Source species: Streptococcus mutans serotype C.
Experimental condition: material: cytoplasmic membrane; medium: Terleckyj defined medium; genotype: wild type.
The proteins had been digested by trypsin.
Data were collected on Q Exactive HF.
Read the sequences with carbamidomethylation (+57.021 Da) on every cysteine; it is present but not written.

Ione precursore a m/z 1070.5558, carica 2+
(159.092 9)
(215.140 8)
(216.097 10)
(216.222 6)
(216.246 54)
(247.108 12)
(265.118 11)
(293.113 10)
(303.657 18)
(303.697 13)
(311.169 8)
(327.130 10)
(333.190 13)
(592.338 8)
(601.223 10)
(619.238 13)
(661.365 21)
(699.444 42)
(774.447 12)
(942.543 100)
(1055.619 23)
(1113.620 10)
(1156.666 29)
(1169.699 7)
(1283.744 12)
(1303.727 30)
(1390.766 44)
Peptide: EYENTLSFTLPALGASIWK, probability 99%
Modified residues: none | Chemical formula: C100H150N22O30 | Mass error: +3.8 ppm | Intensity explained: 61% | Bond coverage: 9 of 18 | Protein: 1,4-alpha-glucan branching enzyme GlgB (glgB, Q8DT52) | Residues: 603-621 | Observed mass: 2139.097 Da | Order taken from the database: E1-Y2, E3-L6, P11-A12, G14-I17, W18-K19
Ions assigned: y2 333.190 | y6 661.365 | y7 774.447 | y9 942.543 | y10 1055.619 | y11 1156.666 | y12 1303.727 | y13 1390.766 | b2 293.113 | b5-H2O 619.238 | a2 265.118 | internal TL 215.140 | internal NT 216.097 | immonium W 159.092